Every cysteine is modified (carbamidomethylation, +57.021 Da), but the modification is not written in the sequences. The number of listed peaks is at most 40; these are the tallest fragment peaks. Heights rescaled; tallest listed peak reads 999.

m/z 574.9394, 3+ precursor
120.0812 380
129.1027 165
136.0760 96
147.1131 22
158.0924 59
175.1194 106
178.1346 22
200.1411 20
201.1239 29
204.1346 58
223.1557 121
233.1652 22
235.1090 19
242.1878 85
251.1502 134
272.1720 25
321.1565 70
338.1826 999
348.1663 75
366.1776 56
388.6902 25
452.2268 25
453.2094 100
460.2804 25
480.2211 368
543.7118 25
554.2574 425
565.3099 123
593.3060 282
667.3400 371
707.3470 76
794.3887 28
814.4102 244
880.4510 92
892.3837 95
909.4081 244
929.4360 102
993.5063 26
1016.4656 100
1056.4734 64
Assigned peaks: 120.08 = imm. F; 136.08 = imm. Y; 158.09 = y1-NH3; 175.12 = y1; 223.16 = a2; 251.15 = b2; 321.16 = y2-NH3; 338.18 = y2; 348.17 = b3-H2O; 366.18 = b3; 388.69 = b7-H2O++; 452.23 = a4; 453.21 = y3; 480.22 = b4; 554.26 = y4; 565.31 = a5; 593.31 = b5; 667.34 = y5; 707.35 = b6; 814.41 = y6; 892.38 = b8-NH3; 909.41 = b8; 929.44 = y7; 1016.47 = y8; 1056.47 = b9
ID: HLDNLNSDFLTDYR
Probability correct: 99%
Calculated mass: 1721.8009 Da | Error: -2.6 ppm | Share of listed intensity explained: 88% | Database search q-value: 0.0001 | Source protein: Methionine aminopeptidase 2 (BJF96_g3841, A0A2J8ELI3) | Protein positions: 115-128 | Species: Verticillium dahliae | Order not fixed by the main ion series: H1-L2

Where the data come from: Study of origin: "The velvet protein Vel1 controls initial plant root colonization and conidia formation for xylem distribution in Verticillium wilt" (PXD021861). The sample is from Verticillium dahliae JR2. Sample conditions: strain: JR2; material: mycelium; medium: potato dextrose medium; time: 72 h growth; extract: GFP-Trap affinity pull-down. Enzymatic digestion was performed using trypsin. MS used: Q Exactive HF. The software merged each recognised isotope cluster into one peak at charge 1.